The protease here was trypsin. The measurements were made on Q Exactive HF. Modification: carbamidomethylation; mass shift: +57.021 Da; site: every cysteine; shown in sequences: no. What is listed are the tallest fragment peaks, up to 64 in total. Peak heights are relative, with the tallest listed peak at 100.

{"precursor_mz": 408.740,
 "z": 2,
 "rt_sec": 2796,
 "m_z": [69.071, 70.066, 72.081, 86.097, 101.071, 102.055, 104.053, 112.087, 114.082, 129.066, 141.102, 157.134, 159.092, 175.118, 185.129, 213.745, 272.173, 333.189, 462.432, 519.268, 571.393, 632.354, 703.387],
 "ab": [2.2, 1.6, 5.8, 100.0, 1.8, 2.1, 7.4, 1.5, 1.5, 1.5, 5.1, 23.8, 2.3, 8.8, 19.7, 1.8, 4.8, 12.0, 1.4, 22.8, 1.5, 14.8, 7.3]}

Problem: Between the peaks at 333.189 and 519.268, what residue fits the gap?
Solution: Taking the difference yields 186.079, in agreement with tryptophan (W), residue mass 186.079.

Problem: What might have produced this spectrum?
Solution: IAIWSAR, high, 99%

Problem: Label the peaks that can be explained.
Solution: {"imm L/I": 86.10, "imm R-NH3": 112.09, "a2": 157.13, "imm W": 159.09, "y1": 175.12, "b2": 185.13, "y3": 333.19, "y4": 519.27, "y5": 632.35, "y6": 703.39}

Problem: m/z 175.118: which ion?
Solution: The peak at m/z 175.118 is assigned to y1, which represents the last residue (R), charge 1+.

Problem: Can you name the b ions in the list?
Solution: b2.

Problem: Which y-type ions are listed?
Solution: y1, y3, y4, y5 and y6.